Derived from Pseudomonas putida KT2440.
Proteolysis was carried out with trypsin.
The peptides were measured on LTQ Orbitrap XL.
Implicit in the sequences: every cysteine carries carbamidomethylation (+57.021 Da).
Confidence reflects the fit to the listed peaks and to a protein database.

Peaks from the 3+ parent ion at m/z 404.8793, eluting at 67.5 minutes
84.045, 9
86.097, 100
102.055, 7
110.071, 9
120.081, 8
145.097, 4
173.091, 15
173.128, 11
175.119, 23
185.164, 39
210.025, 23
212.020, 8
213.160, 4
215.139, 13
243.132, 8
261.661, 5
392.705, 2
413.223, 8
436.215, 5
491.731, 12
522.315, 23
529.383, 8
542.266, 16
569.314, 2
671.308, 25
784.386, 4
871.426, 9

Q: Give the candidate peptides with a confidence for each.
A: VLESLEETHR
Confidence: secure, 99%
Competing matches: none close

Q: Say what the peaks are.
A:
m/z 84.045: immonium E-H2O
m/z 86.097: immonium L/I
m/z 102.055: immonium E
m/z 110.071: immonium H
m/z 175.119: y1
m/z 185.164: a2
m/z 213.160: b2
m/z 215.139: internal LE-CO
m/z 243.132: internal LE
m/z 392.705: y6^2
m/z 413.223: y3
m/z 436.215: y7^2
m/z 491.731: y8-H2O^2
m/z 542.266: y4
m/z 671.308: y5
m/z 784.386: y6
m/z 871.426: y7

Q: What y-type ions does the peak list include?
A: y1, y3, y4, y5, y6 and y7.

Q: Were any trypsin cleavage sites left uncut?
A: It has none.

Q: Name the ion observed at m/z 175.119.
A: The signal at m/z 175.119 is annotated y1: the last residue (R), charge 1+.